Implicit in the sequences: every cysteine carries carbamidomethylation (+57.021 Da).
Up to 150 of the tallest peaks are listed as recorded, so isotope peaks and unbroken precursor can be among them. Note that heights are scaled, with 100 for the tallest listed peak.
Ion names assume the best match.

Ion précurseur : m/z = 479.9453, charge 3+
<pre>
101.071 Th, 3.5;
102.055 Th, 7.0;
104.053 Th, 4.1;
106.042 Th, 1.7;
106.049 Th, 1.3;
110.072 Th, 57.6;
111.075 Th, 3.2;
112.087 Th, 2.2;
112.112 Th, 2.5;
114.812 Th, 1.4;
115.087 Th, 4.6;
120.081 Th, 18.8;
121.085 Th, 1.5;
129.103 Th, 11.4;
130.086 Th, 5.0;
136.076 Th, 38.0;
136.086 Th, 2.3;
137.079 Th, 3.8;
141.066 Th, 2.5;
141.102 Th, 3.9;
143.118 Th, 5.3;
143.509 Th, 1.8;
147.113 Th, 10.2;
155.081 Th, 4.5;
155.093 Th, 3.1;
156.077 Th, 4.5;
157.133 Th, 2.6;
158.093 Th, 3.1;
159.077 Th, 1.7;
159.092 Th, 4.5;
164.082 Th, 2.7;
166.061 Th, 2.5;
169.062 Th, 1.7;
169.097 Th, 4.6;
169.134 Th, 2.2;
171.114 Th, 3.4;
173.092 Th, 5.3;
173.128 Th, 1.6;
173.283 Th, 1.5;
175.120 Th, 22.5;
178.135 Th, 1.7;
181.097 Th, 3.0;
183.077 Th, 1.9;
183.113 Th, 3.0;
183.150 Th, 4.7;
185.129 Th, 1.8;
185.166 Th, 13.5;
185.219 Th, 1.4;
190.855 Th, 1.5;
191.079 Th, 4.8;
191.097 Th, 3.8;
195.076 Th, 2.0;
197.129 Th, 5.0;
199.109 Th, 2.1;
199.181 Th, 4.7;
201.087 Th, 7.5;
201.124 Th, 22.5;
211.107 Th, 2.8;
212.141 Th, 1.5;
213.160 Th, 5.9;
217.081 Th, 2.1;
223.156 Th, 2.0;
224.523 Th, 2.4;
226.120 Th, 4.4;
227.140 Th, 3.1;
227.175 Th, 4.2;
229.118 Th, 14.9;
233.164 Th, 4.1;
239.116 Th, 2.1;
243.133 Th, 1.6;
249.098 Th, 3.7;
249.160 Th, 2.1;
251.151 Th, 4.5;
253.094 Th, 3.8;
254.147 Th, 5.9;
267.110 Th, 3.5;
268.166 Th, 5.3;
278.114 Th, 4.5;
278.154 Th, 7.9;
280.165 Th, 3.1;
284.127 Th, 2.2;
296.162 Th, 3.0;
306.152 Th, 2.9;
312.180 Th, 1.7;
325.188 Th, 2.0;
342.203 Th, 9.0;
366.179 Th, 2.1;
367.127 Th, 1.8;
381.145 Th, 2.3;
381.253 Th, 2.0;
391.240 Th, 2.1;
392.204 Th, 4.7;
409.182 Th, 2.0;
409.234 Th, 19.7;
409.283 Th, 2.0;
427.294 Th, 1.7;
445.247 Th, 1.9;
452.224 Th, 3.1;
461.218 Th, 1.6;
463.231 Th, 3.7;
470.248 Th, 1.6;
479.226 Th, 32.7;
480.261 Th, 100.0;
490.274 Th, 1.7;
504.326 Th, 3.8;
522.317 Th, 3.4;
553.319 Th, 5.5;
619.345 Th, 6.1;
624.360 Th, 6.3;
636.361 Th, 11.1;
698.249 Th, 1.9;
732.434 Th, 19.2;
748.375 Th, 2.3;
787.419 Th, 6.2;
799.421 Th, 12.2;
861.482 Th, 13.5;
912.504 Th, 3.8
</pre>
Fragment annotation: 102.055 a1; 110.072 imm. H; 111.075 imm. H isotope; 112.087 imm. R-NH3; 136.076 imm. Y; 137.079 imm. Y isotope; 158.093 y1-NH3; 173.092 a2; 175.120 y1; 183.077 b2-H2O; 201.087 b2; 296.162 b3-H2O; 312.180 y2; 325.188 internal NIP; 392.204 y3-NH3; 409.234 y3; 522.317 y4; 619.345 y5-NH3; 636.361 y5; 799.421 y6; 912.504 y7
ID: EALLVLYNIPHR
Match confidence: 99%
Alternative assignments: nothing close
Chemical formula: C67H108N18O17
Calculated monoisotopic mass: 1436.8140 Da
Precursor error: +0.1 ppm
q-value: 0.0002
Protein: Glucanase (cenA1, A0ABY3Z663)
Protein positions: 128-139
Measured neutral mass: 1436.814 Da
Order taken from the database: E1-A2, L3-V5

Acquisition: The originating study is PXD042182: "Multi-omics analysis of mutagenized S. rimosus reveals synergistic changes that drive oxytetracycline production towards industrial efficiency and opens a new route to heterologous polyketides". Sample from Streptomyces rimosus subsp. rimosus. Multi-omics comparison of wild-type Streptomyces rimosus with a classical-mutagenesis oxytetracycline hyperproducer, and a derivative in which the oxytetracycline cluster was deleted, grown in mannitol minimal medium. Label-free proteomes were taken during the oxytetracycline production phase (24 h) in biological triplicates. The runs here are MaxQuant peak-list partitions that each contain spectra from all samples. The sample: material: cells. Proteins were subjected to digestion with trypsin. The measurements were made on Q Exactive HF. Processing: isotope clusters collapsed and converted to charge 1; other peaks left as measured.